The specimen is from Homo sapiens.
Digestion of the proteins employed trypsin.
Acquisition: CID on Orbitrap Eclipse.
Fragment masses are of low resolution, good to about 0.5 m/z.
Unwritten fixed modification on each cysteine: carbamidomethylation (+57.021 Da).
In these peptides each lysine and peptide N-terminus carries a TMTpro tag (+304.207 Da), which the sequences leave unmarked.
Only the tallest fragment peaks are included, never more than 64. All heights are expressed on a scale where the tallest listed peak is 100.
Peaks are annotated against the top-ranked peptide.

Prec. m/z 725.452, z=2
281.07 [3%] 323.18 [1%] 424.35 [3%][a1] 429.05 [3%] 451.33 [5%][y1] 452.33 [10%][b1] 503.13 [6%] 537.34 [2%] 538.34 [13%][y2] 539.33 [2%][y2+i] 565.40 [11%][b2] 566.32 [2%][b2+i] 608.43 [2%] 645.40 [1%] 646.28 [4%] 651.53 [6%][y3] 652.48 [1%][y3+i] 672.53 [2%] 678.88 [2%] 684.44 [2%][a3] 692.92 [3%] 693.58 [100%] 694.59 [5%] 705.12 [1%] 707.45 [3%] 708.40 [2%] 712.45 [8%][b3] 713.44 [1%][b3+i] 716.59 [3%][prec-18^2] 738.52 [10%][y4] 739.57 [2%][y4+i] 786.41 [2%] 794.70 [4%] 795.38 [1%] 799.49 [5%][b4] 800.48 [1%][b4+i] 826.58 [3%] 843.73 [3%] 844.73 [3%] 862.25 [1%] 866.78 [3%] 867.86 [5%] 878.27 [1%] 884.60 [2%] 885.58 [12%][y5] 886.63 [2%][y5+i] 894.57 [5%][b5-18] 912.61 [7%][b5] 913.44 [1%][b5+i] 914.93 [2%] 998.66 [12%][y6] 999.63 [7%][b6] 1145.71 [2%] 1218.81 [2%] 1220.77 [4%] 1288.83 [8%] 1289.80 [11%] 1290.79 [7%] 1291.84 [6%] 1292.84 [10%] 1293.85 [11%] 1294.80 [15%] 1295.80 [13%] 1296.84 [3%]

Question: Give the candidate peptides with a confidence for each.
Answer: FLFSISK (strong)

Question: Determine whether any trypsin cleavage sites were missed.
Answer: Zero missed sites.

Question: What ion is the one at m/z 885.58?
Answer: The peak at m/z 885.58 comes from y5, that is, the last 5 residues (FSISK), charge 1+.